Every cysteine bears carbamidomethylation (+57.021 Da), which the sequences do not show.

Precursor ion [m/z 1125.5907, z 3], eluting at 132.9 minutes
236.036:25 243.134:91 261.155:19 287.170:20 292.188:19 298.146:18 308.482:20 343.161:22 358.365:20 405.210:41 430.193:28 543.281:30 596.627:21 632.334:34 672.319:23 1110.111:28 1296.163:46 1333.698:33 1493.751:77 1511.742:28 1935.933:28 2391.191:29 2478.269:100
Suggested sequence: LELSDNIISGGLEVLAEKCPNLTYLNLSGNK
ID confidence: 0.60
Fragment ions: {"243.13": "b2", "261.16": "y2", "343.16": "DNI internal", "405.21": "y4", "430.19": "LSDN internal", "632.33": "y6", "672.32": "b6", "1333.70": "y12", "1493.75": "y13"}

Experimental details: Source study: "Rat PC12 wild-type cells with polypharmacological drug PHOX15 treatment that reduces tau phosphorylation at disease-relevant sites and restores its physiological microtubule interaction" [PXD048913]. The sample was sourced from Rattus norvegicus. Proteins were cut into peptides with trypsin. Instrument for these spectra: Q Exactive.